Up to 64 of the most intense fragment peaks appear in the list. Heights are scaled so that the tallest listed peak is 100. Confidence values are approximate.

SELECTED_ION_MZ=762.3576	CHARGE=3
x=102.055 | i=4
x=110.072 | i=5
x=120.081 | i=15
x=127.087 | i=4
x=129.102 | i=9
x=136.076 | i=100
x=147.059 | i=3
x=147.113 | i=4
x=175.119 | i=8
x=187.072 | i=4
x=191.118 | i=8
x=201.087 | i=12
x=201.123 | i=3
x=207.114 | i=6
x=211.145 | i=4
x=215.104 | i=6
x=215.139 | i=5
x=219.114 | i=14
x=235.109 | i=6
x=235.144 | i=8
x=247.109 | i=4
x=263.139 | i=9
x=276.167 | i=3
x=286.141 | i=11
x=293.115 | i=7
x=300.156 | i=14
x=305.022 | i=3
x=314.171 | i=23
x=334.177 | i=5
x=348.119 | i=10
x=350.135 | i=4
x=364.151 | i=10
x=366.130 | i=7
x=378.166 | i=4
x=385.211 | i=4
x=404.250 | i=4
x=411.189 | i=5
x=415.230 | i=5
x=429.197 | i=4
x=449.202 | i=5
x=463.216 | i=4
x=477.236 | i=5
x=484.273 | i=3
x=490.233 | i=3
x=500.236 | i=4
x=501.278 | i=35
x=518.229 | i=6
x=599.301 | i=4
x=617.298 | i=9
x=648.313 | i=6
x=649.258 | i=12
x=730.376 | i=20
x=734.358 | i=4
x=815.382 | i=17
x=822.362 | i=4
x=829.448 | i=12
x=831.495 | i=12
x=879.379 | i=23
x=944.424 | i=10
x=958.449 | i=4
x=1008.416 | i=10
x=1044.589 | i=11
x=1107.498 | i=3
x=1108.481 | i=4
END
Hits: {"M[+15.9949]VDGVVLVVDAYEGC[+71.0371]M[+15.9949]PQTR": 0.90}
Species: Bacillus subtilis
Annotation: 175.119 [y1]; 276.167 [y2]; 501.278 [y4]; 648.313 [y5]; 822.362 [y6]; 879.379 [y7]; 1008.416 [y8]; 247.109 [b2]; 518.229 [b5]; 617.298 [b6]; 730.376 [b7]; 829.448 [b8]; 815.382 [y7-CH4SO]; 944.424 [y8-CH4SO]; 219.114 [a2]; 490.233 [a5]; 187.072 [internal DA]; 207.114 [internal AY-CO]; 215.104 [internal VD]; 235.109 [internal AY]; 286.141 [internal VDA]; 293.115 [internal YE]; 314.171 [internal VVD]; 350.135 [internal DAY]; 364.151 [internal AYE]; 385.211 [internal VVDA]; 449.202 [internal VDAY]; 102.055 [imm(E)]; 136.076 [imm(Y)]

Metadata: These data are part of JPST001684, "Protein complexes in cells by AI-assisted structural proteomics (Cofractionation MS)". The sample was sourced from Bacillus subtilis subsp. subtilis str. 168. Conditions of this sample: strain: 168. Protein cleavage by trypsin. Instrument of acquisition: Q Exactive.